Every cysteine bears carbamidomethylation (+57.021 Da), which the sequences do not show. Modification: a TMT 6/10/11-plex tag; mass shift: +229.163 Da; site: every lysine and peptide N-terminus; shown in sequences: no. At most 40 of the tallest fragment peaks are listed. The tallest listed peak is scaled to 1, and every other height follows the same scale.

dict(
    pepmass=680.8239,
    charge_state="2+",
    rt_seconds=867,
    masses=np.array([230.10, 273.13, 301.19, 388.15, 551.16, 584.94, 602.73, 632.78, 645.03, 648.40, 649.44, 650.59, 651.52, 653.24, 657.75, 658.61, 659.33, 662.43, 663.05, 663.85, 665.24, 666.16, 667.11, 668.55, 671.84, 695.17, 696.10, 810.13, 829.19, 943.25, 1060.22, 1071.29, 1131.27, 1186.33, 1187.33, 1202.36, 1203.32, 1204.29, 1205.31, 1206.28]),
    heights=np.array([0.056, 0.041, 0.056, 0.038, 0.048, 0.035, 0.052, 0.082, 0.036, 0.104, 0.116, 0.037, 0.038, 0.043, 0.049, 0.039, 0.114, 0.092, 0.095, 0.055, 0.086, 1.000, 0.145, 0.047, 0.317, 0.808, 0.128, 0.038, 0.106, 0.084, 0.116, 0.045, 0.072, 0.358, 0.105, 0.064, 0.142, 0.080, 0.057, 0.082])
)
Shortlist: {"ASYDYNQDR": 0.99}
PTMs: only the fixed ones
Theoretical neutral mass: 1359.6258 Da
Error: +5.5 ppm
Share of listed intensity explained: 67%
Bond coverage: 8 of 8
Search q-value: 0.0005
Measured neutral mass: 1359.633 Da
Fragment annotation: 666.16 -> b4, 695.17 -> y5, 1186.33 -> b8, 671.84 -> p-H2O(2+), 667.11 -> b4 13C, 696.10 -> y5 13C, 1060.22 -> y8, 829.19 -> b5, 1187.33 -> b8 13C, 943.25 -> b6, 301.19 -> b1, 551.16 -> b3, 1071.29 -> b7, 273.13 -> a1, 388.15 -> b2, 810.13 -> y6

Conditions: Organism: Homo sapiens. Proteomes of 54 non-small cell lung cancer cell lines, classed by measured migration speed, were profiled to find genes whose expression differs between fast- and slow-migrating cells. Cell lines were multiplexed with TMT10plex together with a pooled reference, and each plex was fractionated before LC-MS. Sample conditions: material: cultured cells (cell lysate); medium: RPMI with 10% FBS. The protein sample was treated with trypsin for digestion. MS/MS on Orbitrap Fusion Lumos, fragmentation by CID. MS2 resolution: low (0.5 m/z tolerance).